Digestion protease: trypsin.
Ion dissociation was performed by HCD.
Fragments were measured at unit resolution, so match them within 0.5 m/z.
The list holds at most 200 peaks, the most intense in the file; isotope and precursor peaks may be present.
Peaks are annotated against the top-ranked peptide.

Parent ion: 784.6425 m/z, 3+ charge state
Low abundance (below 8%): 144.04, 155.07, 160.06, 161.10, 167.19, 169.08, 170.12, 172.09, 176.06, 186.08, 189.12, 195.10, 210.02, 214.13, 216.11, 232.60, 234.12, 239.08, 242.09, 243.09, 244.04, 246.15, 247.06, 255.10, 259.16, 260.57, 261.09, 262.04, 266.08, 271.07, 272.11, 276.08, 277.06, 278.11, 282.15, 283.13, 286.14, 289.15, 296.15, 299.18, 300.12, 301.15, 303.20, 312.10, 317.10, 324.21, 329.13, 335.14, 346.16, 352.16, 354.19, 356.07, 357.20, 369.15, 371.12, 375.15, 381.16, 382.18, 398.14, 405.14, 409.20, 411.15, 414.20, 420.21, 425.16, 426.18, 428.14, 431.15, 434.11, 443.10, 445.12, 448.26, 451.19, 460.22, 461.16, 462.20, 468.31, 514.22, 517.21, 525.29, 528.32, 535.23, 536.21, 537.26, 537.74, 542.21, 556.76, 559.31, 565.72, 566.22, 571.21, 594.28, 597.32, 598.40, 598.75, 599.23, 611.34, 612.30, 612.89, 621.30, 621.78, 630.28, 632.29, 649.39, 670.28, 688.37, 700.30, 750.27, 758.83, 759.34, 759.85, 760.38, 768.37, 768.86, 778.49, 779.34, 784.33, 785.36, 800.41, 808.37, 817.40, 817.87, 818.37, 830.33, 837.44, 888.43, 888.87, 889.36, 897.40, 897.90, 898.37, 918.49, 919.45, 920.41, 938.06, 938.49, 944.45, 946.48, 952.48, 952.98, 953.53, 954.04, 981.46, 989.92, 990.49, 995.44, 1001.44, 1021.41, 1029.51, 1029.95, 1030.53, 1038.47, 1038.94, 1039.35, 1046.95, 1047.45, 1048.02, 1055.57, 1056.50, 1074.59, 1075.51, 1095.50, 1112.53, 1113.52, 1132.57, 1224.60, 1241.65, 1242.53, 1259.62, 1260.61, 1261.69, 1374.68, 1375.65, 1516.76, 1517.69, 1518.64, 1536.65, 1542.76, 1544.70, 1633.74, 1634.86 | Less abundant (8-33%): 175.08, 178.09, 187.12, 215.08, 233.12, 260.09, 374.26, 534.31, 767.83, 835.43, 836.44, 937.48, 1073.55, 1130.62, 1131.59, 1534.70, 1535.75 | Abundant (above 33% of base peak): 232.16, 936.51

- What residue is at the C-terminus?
  Arginine, symbol R.

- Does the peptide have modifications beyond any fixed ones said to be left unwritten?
  Yes. Reportable: carbamidomethylation on C1, carbamidomethylation on C6, carbamidomethylation on C8 and carbamidomethylation on C17.

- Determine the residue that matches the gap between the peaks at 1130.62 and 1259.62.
  Gap of 129.00 observed, consistent with residue mass 129.04 for glutamate (E).

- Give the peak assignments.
  175.08  y1
232.16  a2
260.09  b2
303.20  y2
374.26  b3 or y3
414.20  b4-NH3
534.31  y4
535.23  y4 iso1
649.39  y5
767.83  y13++
778.49  y6
779.34  y6 iso1
835.43  y7
836.44  y7 iso1
897.40  y15++
918.49  y8-H2O
919.45  y8-H2O iso1
936.51  y8
937.48  y8 iso1
1046.95  y18++
1055.57  y9-H2O
1056.50  y9-H2O iso1
1073.55  y9
1074.59  y9 iso1
1130.62  y10
1131.59  y10 iso1
1259.62  y11
1260.61  y11 iso1
1374.68  y12
1375.65  y12 iso1
1517.69  b13
1518.64  b13 iso1
1534.70  y13
1535.75  y13 iso1
1633.74  y14
1634.86  y14 iso1

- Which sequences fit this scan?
  C[+57.0215]VNGQC[+57.0215]VC[+57.0215]DEGHTGEDC[+57.0215]AQR
How sure: 90%